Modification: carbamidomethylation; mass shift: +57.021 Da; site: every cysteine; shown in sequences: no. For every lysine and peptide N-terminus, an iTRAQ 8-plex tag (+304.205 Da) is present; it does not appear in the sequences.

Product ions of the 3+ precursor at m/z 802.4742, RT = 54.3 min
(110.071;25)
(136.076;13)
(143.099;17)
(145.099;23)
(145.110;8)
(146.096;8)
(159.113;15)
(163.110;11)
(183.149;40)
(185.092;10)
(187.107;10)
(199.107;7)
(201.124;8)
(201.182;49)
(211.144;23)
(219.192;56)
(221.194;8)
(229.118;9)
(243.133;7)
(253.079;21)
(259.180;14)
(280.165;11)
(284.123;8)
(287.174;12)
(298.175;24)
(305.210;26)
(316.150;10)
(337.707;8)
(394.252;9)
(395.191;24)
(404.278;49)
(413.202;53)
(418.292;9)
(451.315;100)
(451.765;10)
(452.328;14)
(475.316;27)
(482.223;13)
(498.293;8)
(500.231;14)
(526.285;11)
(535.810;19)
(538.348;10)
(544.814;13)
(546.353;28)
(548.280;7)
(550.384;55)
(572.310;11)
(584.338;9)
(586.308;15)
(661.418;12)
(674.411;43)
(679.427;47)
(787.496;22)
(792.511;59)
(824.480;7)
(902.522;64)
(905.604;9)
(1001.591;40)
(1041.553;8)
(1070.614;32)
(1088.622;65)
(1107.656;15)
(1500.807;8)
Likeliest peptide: VAAQLDVSPISDIIEVK
How sure: 99%
Monoisotopic mass: 2404.4039 Da; Precursor error: -1.3 ppm; Cleavages seen: 14 of 16; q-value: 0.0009; Protein: Electron transfer flavoprotein subunit alpha (C7M84_009144, A0A3R7QMR5); Protein positions: 123-139; Protein's organism: Penaeus vannamei
Interpreted peaks:
(110.071;25) [?]
(136.076;13) [?]
(143.099;17) [?]
(145.099;23) [?]
(145.110;8) [?]
(146.096;8) [?]
(159.113;15) [VS-CO internal]
(163.110;11) [?]
(183.149;40) [PI-CO internal]
(185.092;10) [SP internal]
(187.107;10) [VS internal]
(199.107;7) [?]
(201.124;8) [IS internal]
(201.182;49) [?]
(211.144;23) [PI internal]
(219.192;56) [?]
(221.194;8) [?]
(229.118;9) [LD internal]
(243.133;7) [IE internal]
(253.079;21) [?]
(259.180;14) [?]
(280.165;11) [SPI-H2O internal]
(284.123;8) [?]
(287.174;12) [?]
(298.175;24) [SPI internal]
(305.210;26) [tag ion]
(316.150;10) [ISD internal]
(337.707;8) [?]
(394.252;9) [?]
(395.191;24) [?]
(404.278;49) [b(1)]
(413.202;53) [PISD internal]
(418.292;9) [?]
(451.315;100) [y(1)]
(451.765;10) [?]
(452.328;14) [?]
(475.316;27) [b(2)]
(482.223;13) [?]
(498.293;8) [?]
(500.231;14) [?]
(526.285;11) [PISDI internal]
(535.810;19) [?]
(538.348;10) [?]
(544.814;13) [?]
(546.353;28) [b(3)]
(548.280;7) [?]
(550.384;55) [y(2)]
(572.310;11) [?]
(584.338;9) [?]
(586.308;15) [?]
(661.418;12) [y(3)-H2O]
(674.411;43) [b(4)]
(679.427;47) [y(3)]
(787.496;22) [b(5)]
(792.511;59) [y(4)]
(824.480;7) [?]
(902.522;64) [b(6)]
(905.604;9) [?]
(1001.591;40) [b(7)]
(1041.553;8) [?]
(1070.614;32) [b(8)-H2O]
(1088.622;65) [b(8)]
(1107.656;15) [y(7)]
(1500.807;8) [b(12)]

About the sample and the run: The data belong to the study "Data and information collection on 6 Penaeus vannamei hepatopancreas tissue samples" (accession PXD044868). The sample originates from Penaeus vannamei. Recorded for this sample: material: hepatopancreas; treatment: white spot syndrome virus infection; time: 12 h post infection. Proteolytic enzyme: trypsin. Run on Q Exactive HF.